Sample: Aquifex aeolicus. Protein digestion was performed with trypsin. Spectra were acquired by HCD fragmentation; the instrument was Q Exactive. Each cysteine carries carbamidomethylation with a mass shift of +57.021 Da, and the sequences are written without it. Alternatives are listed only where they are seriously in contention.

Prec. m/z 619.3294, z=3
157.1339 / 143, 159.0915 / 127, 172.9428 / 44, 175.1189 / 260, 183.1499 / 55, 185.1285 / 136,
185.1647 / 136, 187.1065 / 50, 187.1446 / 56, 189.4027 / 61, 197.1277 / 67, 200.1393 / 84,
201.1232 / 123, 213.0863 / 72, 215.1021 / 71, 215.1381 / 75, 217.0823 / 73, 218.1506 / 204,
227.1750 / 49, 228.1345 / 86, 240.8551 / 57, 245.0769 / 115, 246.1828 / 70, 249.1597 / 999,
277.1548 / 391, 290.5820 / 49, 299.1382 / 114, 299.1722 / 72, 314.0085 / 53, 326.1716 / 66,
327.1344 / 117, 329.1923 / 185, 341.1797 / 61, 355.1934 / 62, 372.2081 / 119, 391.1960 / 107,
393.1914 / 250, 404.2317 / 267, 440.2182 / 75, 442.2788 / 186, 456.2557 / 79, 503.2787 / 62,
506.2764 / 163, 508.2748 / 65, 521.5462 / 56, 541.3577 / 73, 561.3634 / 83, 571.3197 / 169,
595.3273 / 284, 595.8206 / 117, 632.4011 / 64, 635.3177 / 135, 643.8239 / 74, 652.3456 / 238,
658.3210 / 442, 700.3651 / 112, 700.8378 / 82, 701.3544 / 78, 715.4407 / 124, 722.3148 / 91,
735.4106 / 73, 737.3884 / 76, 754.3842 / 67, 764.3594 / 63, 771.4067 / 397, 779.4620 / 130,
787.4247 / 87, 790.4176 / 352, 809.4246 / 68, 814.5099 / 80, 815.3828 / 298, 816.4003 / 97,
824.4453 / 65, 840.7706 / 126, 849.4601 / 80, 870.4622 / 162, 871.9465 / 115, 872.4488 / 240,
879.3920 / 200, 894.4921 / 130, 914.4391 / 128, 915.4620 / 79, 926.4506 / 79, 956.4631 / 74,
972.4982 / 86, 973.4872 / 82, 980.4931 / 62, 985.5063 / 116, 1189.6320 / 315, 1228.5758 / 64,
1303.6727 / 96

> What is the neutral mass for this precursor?
1854.966 Da [(m/z − 1.00728) × 3].

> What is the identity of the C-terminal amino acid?
Lysine, written K.

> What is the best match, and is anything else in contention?
LYYINPDKNAFIWAK 99%

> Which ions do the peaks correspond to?
immonium W at 159.0915, y2-H2O at 200.1393, y2-NH3 at 201.1232, y2 at 218.1506, a2 at 249.1597, b2 at 277.1548, PDK internal at 341.1797, YIN internal at 391.1960, y3 at 404.2317, b3 at 440.2182, y10^2 at 595.3273, y11-NH3^2 at 643.8239, y11^2 at 652.3456, y12-NH3^2 at 700.3651, y6 at 735.4106, y13^2 at 790.4176, y7 at 849.4601, y14^2 at 871.9465, y14^2 13C at 872.4488, y10 at 1189.6320, y11 at 1303.6727

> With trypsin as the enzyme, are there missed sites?
1 found, after K8.

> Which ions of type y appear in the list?
y2, y3, y6, y7, y10, y11, y13 and y14.